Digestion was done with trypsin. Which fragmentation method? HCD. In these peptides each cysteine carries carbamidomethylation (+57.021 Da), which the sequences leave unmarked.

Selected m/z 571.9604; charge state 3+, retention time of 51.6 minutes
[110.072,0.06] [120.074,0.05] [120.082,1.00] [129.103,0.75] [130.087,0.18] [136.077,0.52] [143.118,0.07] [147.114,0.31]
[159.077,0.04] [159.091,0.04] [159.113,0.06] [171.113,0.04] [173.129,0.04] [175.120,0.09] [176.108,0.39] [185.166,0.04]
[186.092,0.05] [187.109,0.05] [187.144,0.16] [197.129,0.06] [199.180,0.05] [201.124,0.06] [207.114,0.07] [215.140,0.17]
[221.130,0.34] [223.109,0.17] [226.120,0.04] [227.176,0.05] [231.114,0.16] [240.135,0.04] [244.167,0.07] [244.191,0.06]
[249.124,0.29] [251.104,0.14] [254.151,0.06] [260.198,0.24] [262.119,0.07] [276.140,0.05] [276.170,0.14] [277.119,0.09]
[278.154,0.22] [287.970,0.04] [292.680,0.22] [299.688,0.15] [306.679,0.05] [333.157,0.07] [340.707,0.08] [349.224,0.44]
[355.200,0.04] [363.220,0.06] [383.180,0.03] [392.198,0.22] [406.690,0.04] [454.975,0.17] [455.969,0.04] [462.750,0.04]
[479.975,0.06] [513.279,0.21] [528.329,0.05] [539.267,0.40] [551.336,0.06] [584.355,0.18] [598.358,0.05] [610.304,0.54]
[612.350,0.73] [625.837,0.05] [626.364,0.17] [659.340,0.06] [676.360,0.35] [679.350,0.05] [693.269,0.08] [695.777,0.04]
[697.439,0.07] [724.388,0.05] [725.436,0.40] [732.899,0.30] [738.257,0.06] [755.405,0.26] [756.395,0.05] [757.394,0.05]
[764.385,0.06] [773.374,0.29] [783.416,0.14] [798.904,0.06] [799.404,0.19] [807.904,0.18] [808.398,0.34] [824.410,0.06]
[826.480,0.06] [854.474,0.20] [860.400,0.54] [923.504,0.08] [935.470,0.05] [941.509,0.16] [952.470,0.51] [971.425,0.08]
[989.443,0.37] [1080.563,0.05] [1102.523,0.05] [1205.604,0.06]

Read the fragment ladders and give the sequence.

In neutral form, the 3+ precursor at m/z 571.9604 has a mass of 1712.859 Da.

With water plus a proton (19.018) as the starting point, the y ladder from the C-terminus reads:
y1 147.114: +128.096 = K
y2 278.154: +131.040 = M
y3 392.198: +114.044 = N
y4 539.267: +147.069 = F
y5 610.304: +71.037 = A
y6 773.374: +163.070 = Y
y7 860.400: +87.026 = S
y8 989.443: +129.043 = E
y9 1102.523: +113.080 = L/I
The whole peptide (MH+) lies 611.34 above the last y ion, matching a stretch that the mass alone does not identify

b ladder (N-terminus first), start = proton (1.007):
b(n) 612.350: +611.343 = a stretch that the mass alone does not identify
b(n) 725.436: +113.086 = L/I
b(n) 854.474: +129.038 = E
b(n) 941.509: +87.035 = S

Result: <gap 611.343>LESYAFNMK, incomplete where a mass is shown. Read L as L or I.

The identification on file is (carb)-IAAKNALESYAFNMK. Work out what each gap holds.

611.343 = (carb)-IAAKNA (calculated 611.339)
Total: 1712.856 Da calculated, 1712.859 Da from the precursor.

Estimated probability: 0.99
Peaks accounted for: 147.11 y1 +K | 278.15 y2 +M | 392.20 y3 +N | 539.27 y4 +F | 610.30 y5 +A | 773.37 y6 +Y | 860.40 y7 +S | 989.44 y8 +E | 1102.52 y9 +L | 612.35 b6 | 306.68 b6^2+ | 725.44 b7 +L | 363.22 b7^2+ | 854.47 b8 +E | 941.51 b9 +S | 130.09 y1-NH3 | 971.43 y8-H2O | 923.50 b9-H2O | 462.75 b9-NH3^2+ | 129.10 a1 | 584.36 a6 | 697.44 a7 | 826.48 a8 | 223.11 internal SY-CO | 251.10 internal SY | 262.12 internal FN | 333.16 internal AFN | 120.08 immonium F | 136.08 immonium Y